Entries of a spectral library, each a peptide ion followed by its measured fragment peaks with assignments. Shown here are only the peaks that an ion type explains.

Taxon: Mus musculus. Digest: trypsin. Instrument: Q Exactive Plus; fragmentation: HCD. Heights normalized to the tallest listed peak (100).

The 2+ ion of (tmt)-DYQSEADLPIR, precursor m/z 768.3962
102.055 3 Imm-E
112.087 3 Imm-R-NH3
136.075 12 Imm-Y
157.107 2 y1-H2O
158.092 7 y1-NH3
175.119 51 y1
183.149 17 int(LP-CO)
211.144 16 int(LP)
230.170 36 tag ion
271.176 8 y2-NH3
288.202 15 y2
292.129 2 int(YQ)
345.196 33 b1
368.228 24 y3-NH3
385.255 14 y3
403.144 2 int(SEAD)
480.265 7 a2
481.312 7 y4-NH3
498.339 100 y4
508.260 12 b2
608.322 5 a3
613.365 2 y5
636.318 16 b3
684.403 6 y6
705.337 3 b4-H2O
723.351 6 b4
759.389 3 parent-H2O++
824.397 4 a5
852.390 9 b5
900.476 5 y8
923.428 5 b6
1020.442 3 b7-H2O
1038.454 56 b7
1151.541 9 b8
1191.597 11 y10
Reliability: 0.99

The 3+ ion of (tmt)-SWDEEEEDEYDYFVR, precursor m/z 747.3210
102.055 84 Imm-E
120.081 18 Imm-F
136.076 89 Imm-Y
158.092 10 y1-NH3
175.119 69 y1
217.082 16 int(DE-CO)
219.149 9 int(FV-CO)
227.066 18 int(DE-H2O)
230.170 31 tag ion
231.098 5 int(EE-CO)
241.082 48 int(EE-H2O)
245.077 39 int(DE)
247.144 5 int(FV)
251.102 10 int(YD-CO)
257.160 13 y2-NH3
259.092 22 int(EE)
274.187 20 y2
279.097 18 int(YD)
283.144 9 int(YF-CO)
311.139 9 int(YF)
317.202 24 b1
404.229 8 y3-NH3
421.255 26 y3
442.160 6 int(YDY)
475.286 8 a2
503.281 15 b2
584.319 74 y4
618.308 100 b3
699.345 43 y5
848.397 18 a5
862.408 37 y6
876.392 56 b5
973.438 7 y7-H2O
977.439 8 a6
991.450 17 y7
1005.435 30 b6
1106.476 20 y8
1134.477 7 b7
1235.524 6 y9
1249.506 10 b8
Reliability: 0.99

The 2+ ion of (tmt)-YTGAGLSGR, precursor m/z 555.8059
112.087 5 Imm-R-NH3
136.075 36 Imm-Y
158.092 26 y1-NH3
175.118 37 y1
186.087 6 int(GAG)
215.113 9 y2-NH3
230.169 100 tag ion
302.144 11 y3-NH3
365.237 9 a1
393.231 10 b1
546.800 5 parent-H2O++
551.300 7 b3
617.338 5 y7
622.336 6 b4
679.357 23 b5
718.380 13 y8
764.445 6 a6
792.441 7 b6
Reliability: 0.99

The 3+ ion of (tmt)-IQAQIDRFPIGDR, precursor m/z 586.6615
101.071 10 Imm-Q
112.087 9 Imm-R-NH3
120.080 24 Imm-F
157.108 5 y1-H2O
158.092 17 y1-NH3
175.118 81 y1
230.169 100 tag ion
279.154 6 y5++
315.258 13 a1
330.140 5 y3-NH3
343.252 16 b1
347.166 6 y3
430.739 15 y7++
471.310 15 b2
524.332 15 b3-H2O
527.810 17 b7++
542.347 13 b3
557.301 17 y5
670.405 18 b4
686.357 6 y6-H2O
704.367 10 y6
708.368 10 y12++
792.435 12 b12++
898.510 6 b6
Reliability: 0.99

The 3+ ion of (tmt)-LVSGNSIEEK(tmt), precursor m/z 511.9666
102.055 14 Imm-E
172.071 6 int(GN)
230.170 99 tag ion
244.157 7 y2-H2O++
315.259 11 a1
343.253 39 b1
376.275 100 y1
442.321 41 b2
487.305 15 y2-H2O
505.317 52 y2
529.353 25 b3
568.364 5 b4-H2O
586.375 32 b4
616.348 20 y3-H2O
634.359 94 y3
672.423 13 a5
700.417 57 b5
747.442 5 y4
759.454 19 a6
769.438 34 b6-H2O
787.448 42 b6
Reliability: 0.99

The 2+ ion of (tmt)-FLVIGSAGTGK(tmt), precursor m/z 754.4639
120.081 3 Imm-F
230.169 100 tag ion
349.242 27 a1
376.274 14 y1
377.237 56 b1
433.296 18 y2
462.325 14 a2
490.321 66 b2
534.342 9 y3
561.393 9 a3
589.389 52 b3
591.364 18 y4
662.398 11 y5
674.477 2 a4
702.472 21 b4
745.458 3 parent-H2O++
749.431 11 y6
759.492 7 b5
806.453 41 y7
846.524 8 b6
901.523 4 y8-H2O
917.558 3 b7
919.536 25 y8
974.574 3 b8
1018.604 14 y9
1131.687 8 y10
Reliability: 0.99